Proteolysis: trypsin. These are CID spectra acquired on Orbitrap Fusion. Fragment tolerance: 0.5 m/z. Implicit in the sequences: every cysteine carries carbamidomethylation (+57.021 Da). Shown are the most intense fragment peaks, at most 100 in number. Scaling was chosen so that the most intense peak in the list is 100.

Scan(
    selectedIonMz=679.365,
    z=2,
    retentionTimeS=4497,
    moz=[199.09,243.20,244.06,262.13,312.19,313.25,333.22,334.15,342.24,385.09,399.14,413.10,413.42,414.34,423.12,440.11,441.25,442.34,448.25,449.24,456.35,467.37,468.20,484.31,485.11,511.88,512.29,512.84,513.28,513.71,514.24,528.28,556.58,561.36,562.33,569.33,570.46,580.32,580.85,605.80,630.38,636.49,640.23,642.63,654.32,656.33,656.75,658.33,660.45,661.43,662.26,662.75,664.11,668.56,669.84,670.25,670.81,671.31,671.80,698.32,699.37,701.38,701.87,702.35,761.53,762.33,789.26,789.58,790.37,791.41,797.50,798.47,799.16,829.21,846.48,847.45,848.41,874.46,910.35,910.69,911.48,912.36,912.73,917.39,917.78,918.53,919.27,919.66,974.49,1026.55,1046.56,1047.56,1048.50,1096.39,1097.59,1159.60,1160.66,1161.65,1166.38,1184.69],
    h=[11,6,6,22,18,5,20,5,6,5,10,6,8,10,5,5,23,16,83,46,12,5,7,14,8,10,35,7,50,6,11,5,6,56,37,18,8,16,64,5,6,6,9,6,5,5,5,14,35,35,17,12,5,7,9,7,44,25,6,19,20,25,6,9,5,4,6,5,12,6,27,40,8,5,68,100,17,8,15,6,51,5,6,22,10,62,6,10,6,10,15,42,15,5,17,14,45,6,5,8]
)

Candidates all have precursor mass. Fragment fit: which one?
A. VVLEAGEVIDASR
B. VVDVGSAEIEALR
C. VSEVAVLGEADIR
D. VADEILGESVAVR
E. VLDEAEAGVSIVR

A fits best. The number of matched b and y ions is 20 for A, 4 for B, 2 for C, 3 for D and 3 for E.

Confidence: 0.99
Fragment matches: 199.09 is b_2+; 262.13 is y_2+; 312.19 is b_3+; 333.22 is y_3+; 441.25 is b_4+; 448.25 is y_4+; 484.31 is a_5+; 512.29 is b_5+; 561.36 is y_5+; 569.33 is b_6+; 570.46 is b_6+ iso1; 580.32 is y_11++; 660.45 is y_6+; 670.81 is parent-H2O++; 698.32 is b_7+; 789.58 is y_7+; 797.50 is b_8+; 846.48 is y_8+; 910.69 is b_9+; 917.39 is y_9+; 1046.56 is y_10+; 1159.60 is y_11+